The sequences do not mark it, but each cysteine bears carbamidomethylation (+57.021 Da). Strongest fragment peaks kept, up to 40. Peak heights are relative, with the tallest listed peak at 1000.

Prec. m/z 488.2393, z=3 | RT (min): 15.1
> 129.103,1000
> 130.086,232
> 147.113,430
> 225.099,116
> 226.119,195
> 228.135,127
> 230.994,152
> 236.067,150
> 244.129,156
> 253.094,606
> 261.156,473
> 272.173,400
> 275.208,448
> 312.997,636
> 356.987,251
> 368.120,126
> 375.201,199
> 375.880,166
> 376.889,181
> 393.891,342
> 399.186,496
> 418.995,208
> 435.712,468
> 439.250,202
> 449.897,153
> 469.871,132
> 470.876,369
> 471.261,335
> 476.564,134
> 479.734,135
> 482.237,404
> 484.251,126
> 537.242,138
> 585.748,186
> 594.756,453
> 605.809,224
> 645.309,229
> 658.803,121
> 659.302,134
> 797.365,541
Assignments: 147.113 y1, 275.208 y2, 484.251 y8 2+, 605.809 y10 2+, 449.897 y11 3+, 253.094 b2, 368.120 b3, 537.242 b9 2+, 594.756 b10 2+, 658.803 b11 2+, 129.103 y1-H2O, 130.086 y1-NH3, 585.748 b10-H2O 2+, 225.099 a2, 482.237 p-H2O 3+, 659.302 b11 2+ isotope
Candidate peptides:
  DHDKPHQQSDKK (0.99)
Intensity explained: 42%
Backbone bonds with an ion: 7 of 11
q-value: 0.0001
Neutral mass: 1461.696 Da

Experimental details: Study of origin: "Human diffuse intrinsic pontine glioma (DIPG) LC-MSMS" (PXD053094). The sample originates from Homo sapiens. Recorded for this sample: material: anti-Flag immunoprecipitate from whole-cell lysate; extract: Flag affinity pull-down, SDS-PAGE gel bands. Proteins were cut into peptides with trypsin. Run on Q Exactive HF, fragmented with HCD.